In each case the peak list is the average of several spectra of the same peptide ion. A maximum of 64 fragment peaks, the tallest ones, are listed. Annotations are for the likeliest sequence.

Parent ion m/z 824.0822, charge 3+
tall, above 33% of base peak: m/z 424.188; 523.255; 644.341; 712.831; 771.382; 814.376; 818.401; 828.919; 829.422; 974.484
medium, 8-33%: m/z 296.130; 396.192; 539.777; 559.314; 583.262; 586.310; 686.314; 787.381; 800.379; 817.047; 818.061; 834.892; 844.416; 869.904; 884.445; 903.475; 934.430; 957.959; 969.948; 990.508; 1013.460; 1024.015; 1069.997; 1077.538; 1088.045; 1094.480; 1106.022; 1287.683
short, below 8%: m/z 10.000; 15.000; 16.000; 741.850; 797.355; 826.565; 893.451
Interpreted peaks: y5 at 559.314, y8 +TDK at 903.475, y9 +S at 990.508, y10 +S at 1077.538, y12 +PI at 1287.683, y12^2 at 644.341, y17^2 at 828.919, y19^2 +YQ at 974.484, y20^2 +V at 1024.015, y21^2 +Q at 1088.045, b3 +ASH at 296.130, b4 +Q at 424.188, b5 +V at 523.255, b6 +Y at 686.314, b7 +Q at 814.376, b17^2 at 834.892, y16-H2O^2 at 771.382, y18-NH3^2 at 884.445, b7-NH3 at 797.355, b11-H2O at 1094.480, b12-H2O^2 at 583.262, a4 at 396.192, parent-H2O^3 at 818.061, parent-NH3^3 at 818.401, y17^2 isotope at 829.422
Sequences that fit: {"ASHQVYQPGGSAPISSTDKPISSR": 0.90}
Modified residues: none
Elemental formula: C105H168N32O37
Calculated mass: 2469.2248 Da
Stretches of unproven order: A1-H3, P8-A12, P13-I14, D18-K19, P20-R24

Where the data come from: organism=Zea mays. Fragmentation = CID.